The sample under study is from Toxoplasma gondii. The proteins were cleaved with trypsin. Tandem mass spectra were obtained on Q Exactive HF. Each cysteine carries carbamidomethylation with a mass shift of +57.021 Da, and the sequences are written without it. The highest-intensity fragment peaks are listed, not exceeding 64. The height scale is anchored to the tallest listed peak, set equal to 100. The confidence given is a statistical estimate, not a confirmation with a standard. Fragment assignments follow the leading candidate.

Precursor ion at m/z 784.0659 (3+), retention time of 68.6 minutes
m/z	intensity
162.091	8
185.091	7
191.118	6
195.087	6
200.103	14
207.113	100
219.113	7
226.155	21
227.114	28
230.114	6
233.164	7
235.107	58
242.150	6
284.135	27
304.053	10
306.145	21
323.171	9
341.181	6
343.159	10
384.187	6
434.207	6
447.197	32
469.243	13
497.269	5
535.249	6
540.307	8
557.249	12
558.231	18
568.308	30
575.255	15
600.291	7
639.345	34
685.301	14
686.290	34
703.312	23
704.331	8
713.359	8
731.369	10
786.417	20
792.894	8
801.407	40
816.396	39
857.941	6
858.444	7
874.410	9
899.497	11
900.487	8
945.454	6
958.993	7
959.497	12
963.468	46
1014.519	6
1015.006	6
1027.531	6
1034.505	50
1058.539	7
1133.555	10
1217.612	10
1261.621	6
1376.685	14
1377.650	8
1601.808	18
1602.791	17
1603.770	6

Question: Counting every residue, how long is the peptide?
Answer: Residue count: 21.

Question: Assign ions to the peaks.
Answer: y2 +HA = 227.114; y3 +G = 284.135; y4 +Y = 447.197; y5 +Q = 575.255; y6 +Q = 703.312; y7 +L = 816.396; y8 +F = 963.468; y9 +A = 1034.505; y10 +V = 1133.555; y11 +Q = 1261.621; y14 +PKD = 1601.808; y14(2+) = 801.407; y15(2+) +L = 857.941; y17(2+) +TT = 958.993; y19(2+) +AQ = 1058.539; b2 +SF = 235.107; b3 +A = 306.145; b4 +Q = 434.207; b5 +T = 535.249; b11 = 1217.612; y5-17 = 558.231; y6-17 = 686.290; y14-17(2+) = 792.894; y18-17(2+) = 1014.519; b7-18 = 731.369; a2 = 207.113; int FA-28 = 191.118; int GH = 195.087; int AQ = 200.103; int FA = 219.113; int PK = 226.155; int QT = 230.114; int LQ = 242.150; int PKD = 341.181; int DQV = 343.159; int PKDQV = 568.308; int PKDQVA = 639.345; y15(2+) iso1 = 858.444; y17(2+) iso1 = 959.497

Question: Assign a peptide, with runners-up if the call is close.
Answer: SFAQTTLPKDQVAFLQQYGHA
Confidence in the match: 99%
Lower-ranked matches: -

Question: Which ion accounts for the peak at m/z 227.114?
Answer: At m/z 227.114: y2, corresponding to the last 2 residues (HA), charge 1+.

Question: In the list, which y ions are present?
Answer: y2, y3, y4, y5, y6, y7, y8, y9, y10, y11, y14, y15, y17 and y19.

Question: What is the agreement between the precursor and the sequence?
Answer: m/z (calc) = 784.0657; error = +0.2 ppm.

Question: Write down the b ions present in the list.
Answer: b2, b3, b4, b5 and b11.